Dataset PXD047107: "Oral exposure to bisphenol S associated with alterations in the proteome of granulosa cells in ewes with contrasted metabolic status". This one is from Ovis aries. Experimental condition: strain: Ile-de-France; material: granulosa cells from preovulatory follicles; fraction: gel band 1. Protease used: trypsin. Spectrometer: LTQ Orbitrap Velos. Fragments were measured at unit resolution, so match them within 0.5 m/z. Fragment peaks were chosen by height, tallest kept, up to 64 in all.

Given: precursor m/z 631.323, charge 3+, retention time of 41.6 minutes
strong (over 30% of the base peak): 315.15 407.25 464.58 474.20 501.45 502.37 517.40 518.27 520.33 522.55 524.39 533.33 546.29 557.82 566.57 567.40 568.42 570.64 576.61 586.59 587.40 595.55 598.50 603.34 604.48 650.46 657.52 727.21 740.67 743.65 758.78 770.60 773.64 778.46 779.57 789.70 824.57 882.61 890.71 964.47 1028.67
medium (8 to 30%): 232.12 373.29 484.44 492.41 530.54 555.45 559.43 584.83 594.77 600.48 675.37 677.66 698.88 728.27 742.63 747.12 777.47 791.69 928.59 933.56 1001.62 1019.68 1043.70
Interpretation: KGEPGPPDAN(deam)GTLHLPYK
Match probability: 99%
Modified residues: deamidation on N10
Formula: C85H130N22O27
Calculated mass: 1890.9476 Da
Share of listed intensity explained: 33%
Bonds covered: 9 of 17
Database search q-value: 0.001
Observed mass: 1890.947 Da
Order not fixed by the main ion series: G2-E3, P4-D8, G11-T12, P16-K18
Annotation:
315.15,b3
407.25,y3
520.33,y4
522.55,y9++
557.82,y10++
657.52,y5
743.65,b15++
770.60,y6
778.46,b8
779.57,b8 M+1
789.70,y15++
882.61,y17++
928.59,y8
964.47,b10
1043.70,y9